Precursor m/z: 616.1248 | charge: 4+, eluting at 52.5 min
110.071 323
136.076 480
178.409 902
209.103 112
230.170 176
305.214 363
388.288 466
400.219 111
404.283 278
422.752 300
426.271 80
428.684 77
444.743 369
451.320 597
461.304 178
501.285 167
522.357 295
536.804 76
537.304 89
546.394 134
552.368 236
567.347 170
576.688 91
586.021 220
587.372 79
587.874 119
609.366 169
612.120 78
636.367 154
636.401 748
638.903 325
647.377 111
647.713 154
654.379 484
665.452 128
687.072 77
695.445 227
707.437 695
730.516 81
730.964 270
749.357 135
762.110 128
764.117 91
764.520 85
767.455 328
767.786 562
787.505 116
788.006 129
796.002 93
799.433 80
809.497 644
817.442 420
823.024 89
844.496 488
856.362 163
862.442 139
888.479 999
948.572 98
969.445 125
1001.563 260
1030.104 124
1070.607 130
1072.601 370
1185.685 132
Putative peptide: (tmtpro)-VYSYALALK(tmtpro)HANAK(tmtpro) (high, 99%)
Modified residues: a TMTpro tag on the N-terminus, a TMTpro tag on K9 and a TMTpro tag on K14
Monoisotopic mass: 2460.4675 Da
Precursor mass error: +1.1 ppm
Explained intensity: 64%
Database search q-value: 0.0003
Stretches of unproven order: none
Interpreted peaks:
y1: 451.320
y2: 522.357
y3: 636.401
y4: 707.437
y5: 844.496
y5^2: 422.752
y6^2: 638.903
y6^3: 426.271
y7^2: 695.445
y8^2: 730.964
y9^2: 787.505
y10^2: 823.024
b1: 404.283
b2: 567.347
b3: 654.379
b4: 817.442
b5: 888.479
b6: 1001.563
b7: 1072.601
b8: 1185.685
b9^2: 809.497
b11^3: 609.366
b12^3: 647.377
b3-H2O: 636.367
b4-H2O: 799.433
int. HA: 209.103
int. LK(tmtpro): 546.394
int. LALK(tmtpro): 730.516
Imm-H: 110.071
Imm-Y: 136.076
cleaved tag: 305.214
b12^3+i: 647.713
y9^2+i: 788.006

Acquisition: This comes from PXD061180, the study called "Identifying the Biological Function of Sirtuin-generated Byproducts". Organism: Homo sapiens. The sample: strain: HCT116; material: cell lysate; extract: soluble fraction after 48-58 °C heat gradient; multiplexed treatments: water control, O-acetyl-ADP-ribose, ADP-ribose, nicotinamide, NAD, AMP (1 mM each). Proteins were subjected to digestion with trypsin. For these measurements the instrument was Orbitrap Fusion Lumos and fragmentation was done by HCD.